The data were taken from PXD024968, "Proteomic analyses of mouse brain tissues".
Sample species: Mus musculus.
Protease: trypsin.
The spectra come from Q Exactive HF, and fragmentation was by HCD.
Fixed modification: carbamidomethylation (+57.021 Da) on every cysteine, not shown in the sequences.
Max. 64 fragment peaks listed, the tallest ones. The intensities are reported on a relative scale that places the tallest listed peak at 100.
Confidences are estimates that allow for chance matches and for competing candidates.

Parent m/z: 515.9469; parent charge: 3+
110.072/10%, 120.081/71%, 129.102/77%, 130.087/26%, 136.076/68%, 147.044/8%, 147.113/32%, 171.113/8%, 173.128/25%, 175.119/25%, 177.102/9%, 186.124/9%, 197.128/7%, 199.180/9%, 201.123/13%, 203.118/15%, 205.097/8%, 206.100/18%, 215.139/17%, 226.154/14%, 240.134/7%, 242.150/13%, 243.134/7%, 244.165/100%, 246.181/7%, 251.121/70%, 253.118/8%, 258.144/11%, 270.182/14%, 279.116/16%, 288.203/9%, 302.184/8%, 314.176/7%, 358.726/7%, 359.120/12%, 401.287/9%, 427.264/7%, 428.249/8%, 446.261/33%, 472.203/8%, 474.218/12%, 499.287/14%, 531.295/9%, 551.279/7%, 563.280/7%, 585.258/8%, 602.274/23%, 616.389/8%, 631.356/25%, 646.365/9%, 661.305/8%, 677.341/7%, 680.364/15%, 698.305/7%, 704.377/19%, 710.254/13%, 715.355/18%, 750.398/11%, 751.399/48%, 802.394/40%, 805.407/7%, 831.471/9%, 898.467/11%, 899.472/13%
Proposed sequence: GKQIGFLSLQDDPK
Chance of being right: 0.99
Molecular formula: C69H112N18O22; Precursor error: -0.6 ppm; Matched intensity: 42%; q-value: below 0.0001; Protein match: Nebulin (Neb, A0A571BF58); Neutral mass: 1544.819 Da
Annotation:
F immonium 120.081
y1-H2O 129.102
y1-NH3 130.087
y1 147.113
b2 186.124
y2-H2O 226.154
y2 244.165
int. QDD 359.120
b4 427.264
int. LQDD 472.203
y4 474.218
y10-H2O^2+ 551.279
y5 602.274
b6 631.356
y6 715.355
y7 802.394
b8 831.471
Probable co-eluting peptide: MFASFPTTK, 2+, precursor 515.26. Ions: b2 279.116, y4 446.261, y6 680.364, y7 751.399, y8 898.467